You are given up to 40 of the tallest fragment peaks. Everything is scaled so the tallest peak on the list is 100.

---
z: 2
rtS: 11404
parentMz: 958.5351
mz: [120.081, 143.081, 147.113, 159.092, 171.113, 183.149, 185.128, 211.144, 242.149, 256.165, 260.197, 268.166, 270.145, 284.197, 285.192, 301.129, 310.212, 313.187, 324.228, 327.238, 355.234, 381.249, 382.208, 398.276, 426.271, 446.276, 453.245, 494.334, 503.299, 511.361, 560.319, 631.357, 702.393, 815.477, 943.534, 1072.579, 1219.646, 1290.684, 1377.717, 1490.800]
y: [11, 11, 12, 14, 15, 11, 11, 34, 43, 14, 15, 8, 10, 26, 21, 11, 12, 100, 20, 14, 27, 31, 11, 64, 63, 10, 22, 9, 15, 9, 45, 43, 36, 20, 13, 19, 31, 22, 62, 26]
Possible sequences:
1. AALGLISAFEQLAAGGWLK (confident, 99%)
Modified residues: none | Chemical formula: C90H142N22O24 | Precursor error: -0.6 ppm | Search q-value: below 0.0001 | Protein: Glycine--tRNA ligase beta subunit (glyS, A0ABR4RBW3) | Location: 498-516 | Organism: Bordetella bronchiseptica
Assigned peaks:
mz,ion
147.113,y1
260.197,y2
446.276,y3
503.299,y4
560.319,y5
631.357,y6
702.393,y7
815.477,y8
943.534,y9
1072.579,y10
1219.646,y11
1290.684,y12
1377.717,y13
1490.800,y14
143.081,b2
256.165,b3
313.187,b4
426.271,b5
285.192,a4
398.276,a5
171.113,LG internal
185.128,AL internal
242.149,QL internal
284.197,LGL internal
301.129,GGW internal
355.234,ALGL internal
120.081,immonium F
159.092,immonium W

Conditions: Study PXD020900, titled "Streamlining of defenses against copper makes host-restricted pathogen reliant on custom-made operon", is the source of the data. The origin of the sample is Bordetella bronchiseptica. Proteins were digested with trypsin. Measured on Q Exactive.